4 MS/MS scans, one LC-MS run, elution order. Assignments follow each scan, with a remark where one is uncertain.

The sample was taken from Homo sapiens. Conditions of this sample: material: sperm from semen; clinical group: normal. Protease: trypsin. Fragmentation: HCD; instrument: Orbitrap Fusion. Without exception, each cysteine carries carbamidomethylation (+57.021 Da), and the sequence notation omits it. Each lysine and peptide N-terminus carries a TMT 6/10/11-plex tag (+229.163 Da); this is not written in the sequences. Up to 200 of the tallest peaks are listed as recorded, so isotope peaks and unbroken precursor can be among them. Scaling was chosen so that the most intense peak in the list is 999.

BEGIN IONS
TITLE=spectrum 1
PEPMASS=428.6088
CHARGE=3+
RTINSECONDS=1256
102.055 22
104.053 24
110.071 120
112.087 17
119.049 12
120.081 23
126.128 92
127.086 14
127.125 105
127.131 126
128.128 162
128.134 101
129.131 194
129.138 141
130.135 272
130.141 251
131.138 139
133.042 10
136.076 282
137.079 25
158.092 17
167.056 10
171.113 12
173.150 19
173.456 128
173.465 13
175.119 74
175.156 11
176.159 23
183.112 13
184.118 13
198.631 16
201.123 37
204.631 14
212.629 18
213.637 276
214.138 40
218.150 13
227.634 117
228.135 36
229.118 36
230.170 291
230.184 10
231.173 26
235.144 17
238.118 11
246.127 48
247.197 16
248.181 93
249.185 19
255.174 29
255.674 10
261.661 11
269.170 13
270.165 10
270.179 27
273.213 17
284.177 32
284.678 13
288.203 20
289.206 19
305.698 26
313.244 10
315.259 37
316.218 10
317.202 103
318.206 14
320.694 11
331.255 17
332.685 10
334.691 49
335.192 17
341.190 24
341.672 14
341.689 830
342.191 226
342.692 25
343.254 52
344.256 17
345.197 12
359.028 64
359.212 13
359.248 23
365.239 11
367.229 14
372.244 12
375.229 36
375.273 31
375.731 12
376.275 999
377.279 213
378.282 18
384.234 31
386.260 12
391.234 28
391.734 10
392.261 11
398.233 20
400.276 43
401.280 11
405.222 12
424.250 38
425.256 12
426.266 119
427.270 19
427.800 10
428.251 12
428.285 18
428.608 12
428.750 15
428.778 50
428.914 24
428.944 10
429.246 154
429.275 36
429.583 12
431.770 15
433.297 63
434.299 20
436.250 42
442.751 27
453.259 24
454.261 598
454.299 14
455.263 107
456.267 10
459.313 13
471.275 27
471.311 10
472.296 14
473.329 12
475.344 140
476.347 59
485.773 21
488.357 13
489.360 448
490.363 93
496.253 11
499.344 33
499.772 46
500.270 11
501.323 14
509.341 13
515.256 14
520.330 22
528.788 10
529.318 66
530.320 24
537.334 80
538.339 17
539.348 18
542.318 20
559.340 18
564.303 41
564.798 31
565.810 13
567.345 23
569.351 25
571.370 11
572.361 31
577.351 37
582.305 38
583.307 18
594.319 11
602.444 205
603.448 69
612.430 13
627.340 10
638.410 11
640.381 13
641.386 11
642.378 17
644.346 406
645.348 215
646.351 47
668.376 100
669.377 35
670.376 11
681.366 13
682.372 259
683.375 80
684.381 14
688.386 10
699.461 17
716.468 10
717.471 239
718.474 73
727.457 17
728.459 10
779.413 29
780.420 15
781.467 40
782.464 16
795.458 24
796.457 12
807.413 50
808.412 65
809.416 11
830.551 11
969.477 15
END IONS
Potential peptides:
1) SHLDLLK	uncertain, 50%
2) SHLDLIK	uncertain, 50%
Peak labels (first sequence): immonium H = 110.071, reporter ion = 126.128, reporter ion = 127.125, reporter ion = 127.131, reporter ion = 128.128, reporter ion = 128.134, reporter ion = 129.131, reporter ion = 129.138, reporter ion = 130.135, reporter ion = 130.141, reporter ion = 131.138, int(LD-CO) = 201.123, b2(2+) = 227.634, b2(2+)+i = 228.135, int(LD) = 229.118, whole tag = 230.170, whole tag+i = 231.173, b3(2+) = 284.177, b3(2+)+i = 284.678, b1 = 317.202, b1+i = 318.206, b4-H2O(2+) = 332.685, b4(2+) = 341.689, b4(2+)+i = 342.191, b4(2+)+2i = 342.692, y1-NH3 = 359.248, y1 = 376.275, y1+i = 377.279, y1+2i = 378.282, b5(2+) = 398.233, a2 = 426.266, a2+i = 427.270, p(3+) = 428.608, b2-H2O = 436.250, b2 = 454.261, b2+i = 455.263, b2+2i = 456.267, y2 = 489.360, y2+i = 490.363, a3 = 539.348, b3 = 567.345, y3 = 602.444, y3+i = 603.448, b4 = 682.372, b4+i = 683.375, b4+2i = 684.381, y4-H2O = 699.461, y4 = 717.471, y4+i = 718.474, b5 = 795.458, b5+i = 796.457, y5 = 830.551

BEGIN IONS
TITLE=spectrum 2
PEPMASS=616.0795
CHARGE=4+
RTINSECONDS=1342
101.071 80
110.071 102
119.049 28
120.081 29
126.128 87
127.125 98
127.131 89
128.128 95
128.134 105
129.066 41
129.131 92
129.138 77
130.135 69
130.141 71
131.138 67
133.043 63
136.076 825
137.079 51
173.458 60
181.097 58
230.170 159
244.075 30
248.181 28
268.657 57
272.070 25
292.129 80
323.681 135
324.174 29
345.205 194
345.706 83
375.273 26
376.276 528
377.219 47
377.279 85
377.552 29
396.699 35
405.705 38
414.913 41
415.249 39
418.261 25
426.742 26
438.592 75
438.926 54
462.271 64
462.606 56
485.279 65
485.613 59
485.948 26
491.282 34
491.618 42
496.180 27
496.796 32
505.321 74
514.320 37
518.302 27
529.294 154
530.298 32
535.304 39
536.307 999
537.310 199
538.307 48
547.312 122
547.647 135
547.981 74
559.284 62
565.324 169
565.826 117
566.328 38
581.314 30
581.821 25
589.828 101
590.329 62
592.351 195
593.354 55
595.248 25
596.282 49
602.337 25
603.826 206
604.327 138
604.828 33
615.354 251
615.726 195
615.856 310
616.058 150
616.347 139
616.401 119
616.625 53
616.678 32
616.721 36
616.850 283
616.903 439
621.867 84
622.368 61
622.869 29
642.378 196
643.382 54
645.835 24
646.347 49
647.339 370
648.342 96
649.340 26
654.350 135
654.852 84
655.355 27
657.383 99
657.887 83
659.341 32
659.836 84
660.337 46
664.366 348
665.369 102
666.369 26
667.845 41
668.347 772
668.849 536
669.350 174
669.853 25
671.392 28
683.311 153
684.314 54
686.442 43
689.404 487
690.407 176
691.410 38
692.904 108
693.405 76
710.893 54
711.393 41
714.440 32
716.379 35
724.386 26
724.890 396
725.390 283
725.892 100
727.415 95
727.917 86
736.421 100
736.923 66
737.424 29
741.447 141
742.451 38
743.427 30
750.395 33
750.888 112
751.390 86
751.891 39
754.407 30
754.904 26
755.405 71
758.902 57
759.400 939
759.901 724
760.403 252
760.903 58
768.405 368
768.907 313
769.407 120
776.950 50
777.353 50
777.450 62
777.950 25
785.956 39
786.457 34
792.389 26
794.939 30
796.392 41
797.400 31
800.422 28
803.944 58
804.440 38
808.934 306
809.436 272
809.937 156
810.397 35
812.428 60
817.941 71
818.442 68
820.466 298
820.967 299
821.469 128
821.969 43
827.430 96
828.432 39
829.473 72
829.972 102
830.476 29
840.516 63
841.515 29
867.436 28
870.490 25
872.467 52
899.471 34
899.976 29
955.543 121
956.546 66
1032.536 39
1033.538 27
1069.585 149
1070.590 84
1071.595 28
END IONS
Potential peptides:
1) NGQLVVDNHEISVYQCK	secure, 99%
Peak labels: immonium Q = 101.071, immonium H = 110.071, reporter ion = 126.128, reporter ion = 127.125, reporter ion = 127.131, reporter ion = 128.128, reporter ion = 128.134, reporter ion = 129.131, reporter ion = 129.138, reporter ion = 130.135, reporter ion = 130.141, reporter ion = 131.138, immonium C(cam) = 133.043, immonium Y = 136.076, immonium Y+i = 137.079, whole tag = 230.170, y2(2+) = 268.657, int(YQ) = 292.129, y3-NH3(2+) = 324.174, y1 = 376.276, y1+i = 377.279, y4-NH3(2+) = 405.705, int(DNHE) = 496.180, b3 = 529.294, b3+i = 530.298, y2 = 536.307, y2+i = 537.310, b9(2+) = 603.826, b9(2+)+i = 604.327, b9(2+)+2i = 604.828, b4 = 642.378, b4+i = 643.382, y3-NH3 = 647.339, y3-NH3+i = 648.342, y3-NH3+2i = 649.340, b10-H2O(2+) = 659.341, b10-NH3(2+) = 659.836, b10-NH3(2+)+i = 660.337, y3 = 664.366, y3+i = 665.369, y3+2i = 666.369, b10(2+) = 668.347, b10(2+)+i = 668.849, b10(2+)+2i = 669.350, b10(2+)+3i = 669.853, b11-NH3(2+) = 716.379, b11(2+) = 724.890, b11(2+)+i = 725.390, b11(2+)+2i = 725.892, b5 = 741.447, b5+i = 742.451, b12-H2O(2+) = 759.400, b12-H2O(2+)+i = 759.901, b12-H2O(2+)+2i = 760.403, b12-H2O(2+)+3i = 760.903, b12(2+) = 768.405, b12(2+)+i = 768.907, b12(2+)+2i = 769.407, b13-H2O(2+) = 808.934, b13-H2O(2+)+i = 809.436, b13-H2O(2+)+2i = 809.937, y4-NH3 = 810.397, b13(2+) = 817.941, b13(2+)+i = 818.442, y4 = 827.430, y4+i = 828.432, b6 = 840.516, b6+i = 841.515, b14(2+) = 899.471, b14(2+)+i = 899.976, b7 = 955.543, b7+i = 956.546, b8 = 1069.585, b8+i = 1070.590, b8+2i = 1071.595

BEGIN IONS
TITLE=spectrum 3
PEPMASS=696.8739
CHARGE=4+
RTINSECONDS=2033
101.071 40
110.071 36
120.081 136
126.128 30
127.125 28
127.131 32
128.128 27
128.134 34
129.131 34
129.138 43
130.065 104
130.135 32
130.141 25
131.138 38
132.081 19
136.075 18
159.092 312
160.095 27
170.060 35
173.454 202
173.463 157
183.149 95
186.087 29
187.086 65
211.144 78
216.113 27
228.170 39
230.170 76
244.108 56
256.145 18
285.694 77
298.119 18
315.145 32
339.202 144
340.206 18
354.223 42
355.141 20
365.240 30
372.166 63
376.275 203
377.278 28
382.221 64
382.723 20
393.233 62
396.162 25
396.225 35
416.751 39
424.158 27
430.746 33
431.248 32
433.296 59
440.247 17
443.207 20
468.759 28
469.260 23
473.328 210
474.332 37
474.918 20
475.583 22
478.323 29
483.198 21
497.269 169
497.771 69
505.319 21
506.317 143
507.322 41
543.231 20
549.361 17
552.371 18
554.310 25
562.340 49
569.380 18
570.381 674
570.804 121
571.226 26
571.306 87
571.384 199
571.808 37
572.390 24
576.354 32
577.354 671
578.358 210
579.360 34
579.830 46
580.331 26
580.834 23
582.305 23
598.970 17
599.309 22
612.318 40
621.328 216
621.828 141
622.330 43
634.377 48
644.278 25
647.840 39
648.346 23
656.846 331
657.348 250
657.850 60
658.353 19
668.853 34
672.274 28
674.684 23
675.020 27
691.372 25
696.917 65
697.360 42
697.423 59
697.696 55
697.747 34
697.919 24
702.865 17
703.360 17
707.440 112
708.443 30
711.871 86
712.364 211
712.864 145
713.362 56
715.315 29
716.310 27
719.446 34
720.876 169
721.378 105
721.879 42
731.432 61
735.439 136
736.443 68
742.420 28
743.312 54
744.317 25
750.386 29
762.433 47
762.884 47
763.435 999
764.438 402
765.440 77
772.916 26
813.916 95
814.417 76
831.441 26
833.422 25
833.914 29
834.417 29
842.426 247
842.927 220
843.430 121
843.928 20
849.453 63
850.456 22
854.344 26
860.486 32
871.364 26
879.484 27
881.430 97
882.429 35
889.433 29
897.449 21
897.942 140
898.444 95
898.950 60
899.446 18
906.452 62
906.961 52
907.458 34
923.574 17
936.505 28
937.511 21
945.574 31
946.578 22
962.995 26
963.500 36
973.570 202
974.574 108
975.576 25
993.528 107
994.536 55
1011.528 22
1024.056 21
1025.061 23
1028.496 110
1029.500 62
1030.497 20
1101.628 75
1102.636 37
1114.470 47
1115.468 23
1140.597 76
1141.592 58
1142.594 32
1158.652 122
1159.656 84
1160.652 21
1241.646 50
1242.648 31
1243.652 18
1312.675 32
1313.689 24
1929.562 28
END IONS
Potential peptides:
1) YIAWPLQGWQATFGGGDHPPK	secure, 99%
Peak labels: immonium Q = 101.071, immonium H = 110.071, immonium F = 120.081, reporter ion = 126.128, reporter ion = 127.125, reporter ion = 127.131, reporter ion = 128.128, reporter ion = 128.134, reporter ion = 129.131, reporter ion = 129.138, reporter ion = 130.135, reporter ion = 130.141, reporter ion = 131.138, immonium Y = 136.075, immonium W = 159.092, immonium W+i = 160.095, int(PL-CO) = 183.149, int(QG) = 186.087, int(PL) = 211.144, int(GW-CO) = 216.113, whole tag = 230.170, int(GW) = 244.108, y3(2+) = 285.694, int(WQ) = 315.145, int(PLQ) = 339.202, int(PLQ)+i = 340.206, y4(2+) = 354.223, a1 = 365.240, int(QGW) = 372.166, y1 = 376.275, y1+i = 377.278, b1 = 393.233, int(PLQG) = 396.225, y6(2+) = 440.247, int(GWQA) = 443.207, y7(2+) = 468.759, y7(2+)+i = 469.260, y2 = 473.328, y2+i = 474.332, a2 = 478.323, y8(2+) = 497.269, y8(2+)+i = 497.771, b2 = 506.317, b2+i = 507.322, a3 = 549.361, y3-H2O = 552.371, y3 = 570.381, y9(2+) = 570.804, y9(2+)+i = 571.306, y9(2+)+2i = 571.808, b3 = 577.354, b3+i = 578.358, b3+2i = 579.360, int(PLQGW) = 582.305, y10-H2O(2+) = 612.318, y10(2+) = 621.328, y10(2+)+i = 621.828, y10(2+)+2i = 622.330, y11-H2O(2+) = 647.840, y11-H2O(2+)+i = 648.346, y11(2+) = 656.846, y11(2+)+i = 657.348, y11(2+)+2i = 657.850, y11(2+)+3i = 658.353, y17(3+) = 674.684, y17(3+)+i = 675.020, y4 = 707.440, y4+i = 708.443, y12-H2O(2+) = 711.871, y12-NH3(2+) = 712.364, y12-NH3(2+)+i = 712.864, y12-NH3(2+)+2i = 713.362, y12(2+) = 720.876, y12(2+)+i = 721.378, y12(2+)+2i = 721.879, a4 = 735.439, a4+i = 736.443, b4 = 763.435, b4+i = 764.438, b4+2i = 765.440, y13(2+) = 813.916, y13(2+)+i = 814.417, y14-H2O(2+) = 833.422, y14-NH3(2+) = 833.914, y14-NH3(2+)+i = 834.417, y14(2+) = 842.426, y14(2+)+i = 842.927, y14(2+)+2i = 843.430, y14(2+)+3i = 843.928, b5 = 860.486, y6 = 879.484, y15-H2O(2+) = 897.449, y15-NH3(2+) = 897.942, y15-NH3(2+)+i = 898.444, y15-NH3(2+)+2i = 898.950, y15-NH3(2+)+3i = 899.446, y15(2+) = 906.452, y15(2+)+i = 906.961, y15(2+)+2i = 907.458, y7 = 936.505, y7+i = 937.511, a6 = 945.574, a6+i = 946.578, y16(2+) = 962.995, y16(2+)+i = 963.500, b6 = 973.570, b6+i = 974.574, b6+2i = 975.576, y8 = 993.528, y8+i = 994.536, y17(2+) = 1011.528, b7 = 1101.628, b7+i = 1102.636, y9 = 1140.597, y9+i = 1141.592, y9+2i = 1142.594, b8 = 1158.652, b8+i = 1159.656, b8+2i = 1160.652, y10 = 1241.646, y10+i = 1242.648, y10+2i = 1243.652, y11 = 1312.675, y11+i = 1313.689

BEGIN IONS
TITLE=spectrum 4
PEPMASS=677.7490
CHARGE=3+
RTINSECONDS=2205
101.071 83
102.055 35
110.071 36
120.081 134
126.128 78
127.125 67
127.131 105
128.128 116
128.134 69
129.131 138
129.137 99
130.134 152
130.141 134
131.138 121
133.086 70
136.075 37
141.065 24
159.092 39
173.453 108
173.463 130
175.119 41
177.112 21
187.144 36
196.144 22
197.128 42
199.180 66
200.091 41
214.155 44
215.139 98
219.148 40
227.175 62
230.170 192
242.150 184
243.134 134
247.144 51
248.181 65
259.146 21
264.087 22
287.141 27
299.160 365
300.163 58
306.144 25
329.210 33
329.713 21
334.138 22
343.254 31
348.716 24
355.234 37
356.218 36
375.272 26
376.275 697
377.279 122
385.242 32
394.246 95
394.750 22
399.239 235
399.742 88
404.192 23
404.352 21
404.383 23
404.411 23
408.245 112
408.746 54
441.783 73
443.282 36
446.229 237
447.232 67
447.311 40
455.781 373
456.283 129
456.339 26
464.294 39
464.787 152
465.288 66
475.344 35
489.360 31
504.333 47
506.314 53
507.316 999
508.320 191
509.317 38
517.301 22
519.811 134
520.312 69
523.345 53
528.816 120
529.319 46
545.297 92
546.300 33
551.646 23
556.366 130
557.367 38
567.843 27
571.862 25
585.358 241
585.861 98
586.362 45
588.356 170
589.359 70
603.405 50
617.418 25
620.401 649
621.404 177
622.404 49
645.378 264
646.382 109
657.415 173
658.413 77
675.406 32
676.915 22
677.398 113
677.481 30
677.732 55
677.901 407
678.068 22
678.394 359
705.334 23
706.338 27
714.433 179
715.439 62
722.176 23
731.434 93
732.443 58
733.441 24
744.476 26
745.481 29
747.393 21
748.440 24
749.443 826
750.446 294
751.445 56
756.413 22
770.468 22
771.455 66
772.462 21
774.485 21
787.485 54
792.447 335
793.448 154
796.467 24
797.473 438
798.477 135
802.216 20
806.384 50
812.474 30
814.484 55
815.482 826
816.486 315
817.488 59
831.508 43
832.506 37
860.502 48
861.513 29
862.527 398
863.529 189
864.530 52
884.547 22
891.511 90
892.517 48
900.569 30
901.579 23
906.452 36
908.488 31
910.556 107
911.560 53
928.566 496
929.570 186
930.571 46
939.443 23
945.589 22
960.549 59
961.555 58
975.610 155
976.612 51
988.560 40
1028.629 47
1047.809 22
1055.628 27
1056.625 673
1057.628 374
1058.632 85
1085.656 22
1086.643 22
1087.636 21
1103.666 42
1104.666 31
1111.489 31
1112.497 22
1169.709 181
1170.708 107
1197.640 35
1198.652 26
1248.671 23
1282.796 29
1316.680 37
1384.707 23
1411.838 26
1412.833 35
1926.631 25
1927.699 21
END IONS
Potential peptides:
1) VNLTGTIQLLEIMK	secure, 99%
Peak labels: immonium Q = 101.071, immonium E = 102.055, reporter ion = 126.128, reporter ion = 127.125, reporter ion = 127.131, reporter ion = 128.128, reporter ion = 128.134, reporter ion = 129.131, reporter ion = 129.137, reporter ion = 130.134, reporter ion = 130.141, reporter ion = 131.138, int(LT-CO) = 187.144, int(LT-H2O) = 197.128, int(LL-CO) = 199.180, int(IQ-CO) = 214.155, int(LT) = 215.139, int(LL) = 227.175, whole tag = 230.170, int(IQ) = 242.150, int(LE) = 243.134, int(IQL) = 355.234, int(LLE) = 356.218, y1 = 376.275, y1+i = 377.279, b2 = 443.282, int(TIQL) = 456.283, y2 = 507.316, y2+i = 508.320, b3 = 556.366, b3+i = 557.367, y3 = 620.401, y3+i = 621.404, y3+2i = 622.404, b4 = 657.415, b4+i = 658.413, b5 = 714.433, b5+i = 715.439, y4-H2O = 731.434, y4-H2O+i = 732.443, y4-H2O+2i = 733.441, y4 = 749.443, y4+i = 750.446, y4+2i = 751.445, a6 = 787.485, b6-H2O = 797.473, b6-H2O+i = 798.477, b6 = 815.482, b6+i = 816.486, b6+2i = 817.488, y5 = 862.527, y5+i = 863.529, y5+2i = 864.530, a7 = 900.569, a7+i = 901.579, b7-H2O = 910.556, b7-H2O+i = 911.560, b7 = 928.566, b7+i = 929.570, b7+2i = 930.571, y6 = 975.610, y6+i = 976.612, a8 = 1028.629, b8 = 1056.625, b8+i = 1057.628, b8+2i = 1058.632, y7-H2O = 1085.656, y7-NH3 = 1086.643, y7 = 1103.666, y7+i = 1104.666, b9 = 1169.709, b9+i = 1170.708, b10 = 1282.796, b11 = 1411.838, b11+i = 1412.833